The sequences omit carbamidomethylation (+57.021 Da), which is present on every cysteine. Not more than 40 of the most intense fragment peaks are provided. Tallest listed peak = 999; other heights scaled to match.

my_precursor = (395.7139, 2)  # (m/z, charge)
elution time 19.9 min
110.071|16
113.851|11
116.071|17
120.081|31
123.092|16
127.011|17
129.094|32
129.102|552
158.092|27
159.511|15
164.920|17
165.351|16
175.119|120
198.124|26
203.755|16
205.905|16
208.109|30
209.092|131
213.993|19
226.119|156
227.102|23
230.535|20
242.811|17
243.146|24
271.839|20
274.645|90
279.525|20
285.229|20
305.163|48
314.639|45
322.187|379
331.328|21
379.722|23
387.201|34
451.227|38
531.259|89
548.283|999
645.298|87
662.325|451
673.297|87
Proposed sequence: KNPEFR, probability 0.99
Modifications: none
Calculated monoisotopic mass: 789.4133 Da
Explained intensity: 71%
Bonds covered: 5 of 5
Protein: Vacuolar-sorting protein SNF8 (SNF8, Q96H20)
Residues: 60-65
Stretches of unproven order: none
Peak annotations:
* 175.119 = y1
* 322.187 = y2
* 451.227 = y3
* 548.283 = y4
* 274.645 = y4 2+
* 662.325 = y5
* 243.146 = b2
* 158.092 = y1-NH3
* 305.163 = y2-NH3
* 531.259 = y4-NH3
* 645.298 = y5-NH3
* 226.119 = b2-NH3
* 387.201 = precursor-NH3 2+
* 209.092 = int PE-H2O
* 227.102 = int PE
* 120.081 = Imm-F

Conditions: The origin of the sample is Homo sapiens. Digested with trypsin. The technique used to fragment the peptides was HCD.